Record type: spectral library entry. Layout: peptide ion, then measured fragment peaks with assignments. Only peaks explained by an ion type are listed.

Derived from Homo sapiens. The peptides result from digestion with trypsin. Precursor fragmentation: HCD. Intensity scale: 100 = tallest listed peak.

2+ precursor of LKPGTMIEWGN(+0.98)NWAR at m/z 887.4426
m_z:155.082, y:22, assignment:int(PG)
m_z:159.092, y:11, assignment:imm(W)
m_z:175.119, y:33, assignment:y(1)
m_z:238.119, y:16, assignment:int(PGT-H2O)
m_z:242.187, y:15, assignment:b(2)
m_z:256.129, y:44, assignment:int(PGT)
m_z:384.225, y:45, assignment:int(KPGT)
m_z:387.169, y:48, assignment:int(PGTM)
m_z:469.315, y:35, assignment:a(5)
m_z:480.282, y:55, assignment:b(5)-NH3
m_z:497.310, y:65, assignment:b(5)
m_z:500.255, y:19, assignment:int(PGTMI)
m_z:546.279, y:100, assignment:y(4)
m_z:661.306, y:22, assignment:y(5)
m_z:718.328, y:67, assignment:y(6)
m_z:757.846, y:18, assignment:y(13)-H2O^2
m_z:766.852, y:64, assignment:y(13)^2
m_z:830.898, y:19, assignment:y(14)^2
m_z:904.408, y:77, assignment:y(7)
m_z:1015.434, y:13, assignment:y(8)-H2O
m_z:1033.450, y:92, assignment:y(8)
m_z:1146.533, y:50, assignment:y(9)
m_z:1277.580, y:29, assignment:y(10)
m_z:1378.623, y:12, assignment:y(11)
m_z:1435.649, y:24, assignment:y(12)
m_z:1532.699, y:88, assignment:y(13)
Est. probability: 98%

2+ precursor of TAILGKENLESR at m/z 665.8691
m_z:145.100, y:12, assignment:a(2)
m_z:173.092, y:42, assignment:b(2)
m_z:175.122, y:5, assignment:y(1)
m_z:186.124, y:4, assignment:int(GK)
m_z:258.147, y:1, assignment:int(KE)
m_z:258.184, y:2, assignment:a(3)
m_z:262.151, y:12, assignment:y(2)
m_z:268.168, y:2, assignment:b(3)-H2O
m_z:286.176, y:51, assignment:b(3)
m_z:299.210, y:3, assignment:int(LGK)
m_z:391.190, y:4, assignment:y(3)
m_z:399.261, y:4, assignment:b(4)
m_z:438.230, y:4, assignment:y(7)^2
m_z:466.744, y:13, assignment:y(8)^2
m_z:504.279, y:3, assignment:y(4)
m_z:523.286, y:30, assignment:y(9)^2
m_z:571.312, y:2, assignment:y(10)-NH3^2
m_z:579.828, y:27, assignment:y(10)^2
m_z:615.346, y:9, assignment:y(11)^2
m_z:618.321, y:10, assignment:y(5)
m_z:656.864, y:6, assignment:parent-H2O^2
m_z:657.362, y:7, assignment:parent-NH3^2
m_z:713.419, y:2, assignment:b(7)
m_z:747.364, y:24, assignment:y(6)
m_z:875.461, y:13, assignment:y(7)
m_z:914.464, y:2, assignment:y(8)-H2O
m_z:915.454, y:4, assignment:y(8)-NH3
m_z:932.480, y:100, assignment:y(8)
m_z:1028.535, y:2, assignment:y(9)-NH3
m_z:1045.562, y:53, assignment:y(9)
m_z:1069.585, y:2, assignment:b(10)
m_z:1158.643, y:10, assignment:y(10)
Est. probability: 99%

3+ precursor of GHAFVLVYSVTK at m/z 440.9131
m_z:110.071, y:13, assignment:imm(H)
m_z:120.080, y:11, assignment:imm(F)
m_z:129.102, y:22, assignment:y(1)-H2O
m_z:130.086, y:10, assignment:y(1)-NH3
m_z:136.075, y:56, assignment:imm(Y)
m_z:147.112, y:15, assignment:y(1)
m_z:159.112, y:7, assignment:int(SV-CO)
m_z:167.092, y:6, assignment:a(2)
m_z:173.127, y:3, assignment:int(VT-CO)
m_z:187.107, y:3, assignment:int(SV)
m_z:195.087, y:22, assignment:b(2)
m_z:201.123, y:7, assignment:int(VT)
m_z:209.102, y:6, assignment:int(HA)
m_z:219.112, y:3, assignment:int(AF)
m_z:223.107, y:6, assignment:int(YS-CO)
m_z:230.149, y:21, assignment:y(2)-H2O
m_z:233.091, y:6, assignment:int(YS-H2O)
m_z:235.143, y:12, assignment:int(VY-CO)
m_z:248.114, y:6, assignment:b(3)-H2O
m_z:248.159, y:57, assignment:y(2)
m_z:251.101, y:8, assignment:int(YS)
m_z:263.138, y:3, assignment:int(VY)
m_z:266.123, y:27, assignment:b(3)
m_z:288.154, y:6, assignment:int(SVT)
m_z:332.159, y:17, assignment:int(VYS-H2O)
m_z:347.227, y:20, assignment:y(3)
m_z:350.168, y:3, assignment:int(VYS)
m_z:385.196, y:14, assignment:a(4)
m_z:413.191, y:35, assignment:b(4)
m_z:434.259, y:51, assignment:y(4)
m_z:451.219, y:6, assignment:int(YSVT)
m_z:484.265, y:22, assignment:a(5)
m_z:494.249, y:8, assignment:b(5)-H2O
m_z:512.259, y:74, assignment:b(5)
m_z:579.312, y:12, assignment:y(5)-H2O
m_z:597.322, y:100, assignment:y(5)
m_z:607.332, y:8, assignment:b(6)-H2O
m_z:625.342, y:69, assignment:b(6)
m_z:678.378, y:2, assignment:y(6)-H2O
m_z:696.391, y:32, assignment:y(6)
m_z:724.417, y:8, assignment:b(7)
Est. probability: 99%

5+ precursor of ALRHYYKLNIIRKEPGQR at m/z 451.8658
m_z:110.072, y:10, assignment:imm(H)
m_z:136.076, y:100, assignment:imm(Y)
m_z:157.134, y:18, assignment:a(2)
m_z:175.119, y:34, assignment:y(1)
m_z:228.135, y:9, assignment:int(LN)
m_z:229.131, y:42, assignment:y(4)^2
m_z:239.649, y:23, assignment:b(4)^2
m_z:341.230, y:23, assignment:b(3)
m_z:360.201, y:41, assignment:y(3)
m_z:448.464, y:21, assignment:parent-NH3^5
m_z:448.662, y:17, assignment:parent-NH3^5 isotope
m_z:457.253, y:94, assignment:y(4)
m_z:478.288, y:47, assignment:b(4)
m_z:492.293, y:35, assignment:y(8)^2
m_z:514.297, y:9, assignment:b(8)-H2O^2
m_z:514.797, y:10, assignment:b(8)-NH3^2
m_z:523.308, y:7, assignment:b(8)^2
m_z:538.994, y:13, assignment:y(13)^3
m_z:548.834, y:24, assignment:y(9)^2
m_z:568.291, y:6, assignment:y(5)-H2O
m_z:597.349, y:6, assignment:y(10)-NH3^2
m_z:605.858, y:34, assignment:y(10)^2
m_z:606.359, y:42, assignment:y(10)^2 isotope
m_z:641.357, y:17, assignment:b(5)
m_z:662.398, y:56, assignment:y(11)^2
m_z:662.903, y:61, assignment:y(11)^2 isotope
m_z:726.452, y:20, assignment:y(12)^2
m_z:786.410, y:7, assignment:b(6)-H2O
m_z:804.416, y:9, assignment:b(6)
Est. probability: 99%

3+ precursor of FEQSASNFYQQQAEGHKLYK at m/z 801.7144
m_z:120.081, y:91, assignment:imm(F)
m_z:129.102, y:9, assignment:y(1)-H2O
m_z:136.075, y:9, assignment:imm(Y)
m_z:147.112, y:7, assignment:y(1)
m_z:198.086, y:6, assignment:int(QS-H2O)
m_z:216.097, y:5, assignment:int(QS)
m_z:249.123, y:100, assignment:a(2)
m_z:277.117, y:53, assignment:b(2)
m_z:310.175, y:21, assignment:y(2)
m_z:324.128, y:24, assignment:int(EGH)
m_z:405.174, y:11, assignment:b(3)
m_z:423.260, y:8, assignment:y(3)
m_z:745.433, y:24, assignment:y(6)
m_z:746.877, y:18, assignment:y(12)^2
m_z:820.413, y:9, assignment:y(13)^2
m_z:874.472, y:11, assignment:y(7)
m_z:877.425, y:8, assignment:y(14)^2
m_z:912.446, y:8, assignment:y(15)-NH3^2
m_z:920.949, y:61, assignment:y(15)^2
m_z:945.513, y:21, assignment:y(8)
m_z:956.467, y:26, assignment:y(16)^2
m_z:956.974, y:36, assignment:y(16)^2 isotope
m_z:991.474, y:20, assignment:y(17)-NH3^2
m_z:999.980, y:67, assignment:y(17)^2
m_z:1055.009, y:26, assignment:y(18)-H2O^2
m_z:1055.506, y:46, assignment:y(18)-NH3^2
m_z:1064.010, y:27, assignment:y(18)^2
m_z:1073.559, y:7, assignment:y(9)
m_z:1201.623, y:9, assignment:y(10)
Est. probability: 99%

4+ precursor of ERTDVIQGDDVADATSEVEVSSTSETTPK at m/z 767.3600
m_z:129.102, y:29, assignment:y(1)-H2O
m_z:147.113, y:30, assignment:y(1)
m_z:217.082, y:9, assignment:int(TD)
m_z:229.118, y:9, assignment:int(EV)
m_z:244.166, y:51, assignment:y(2)
m_z:288.083, y:12, assignment:int(GDD)
m_z:345.213, y:95, assignment:y(3)
m_z:359.156, y:20, assignment:int(ADAT)
m_z:416.142, y:13, assignment:int(QGDD)
m_z:446.261, y:10, assignment:y(4)
m_z:502.228, y:34, assignment:b(4)
m_z:565.262, y:38, assignment:b(10)^2
m_z:601.292, y:96, assignment:b(5)
m_z:614.789, y:12, assignment:b(11)^2
m_z:662.335, y:53, assignment:y(6)
m_z:696.359, y:7, assignment:b(6)-H2O
m_z:707.823, y:9, assignment:b(13)^2
m_z:714.378, y:94, assignment:b(6)
m_z:763.383, y:27, assignment:y(7)
m_z:842.434, y:44, assignment:b(7)
m_z:850.416, y:65, assignment:y(8)
m_z:884.405, y:9, assignment:y(17)^2
m_z:893.405, y:11, assignment:b(17)-NH3^2
m_z:937.449, y:100, assignment:y(9)
m_z:1036.512, y:50, assignment:y(10)
m_z:1129.513, y:73, assignment:b(10)
m_z:1165.552, y:46, assignment:y(11)
m_z:1228.588, y:10, assignment:b(11)
Est. probability: 99%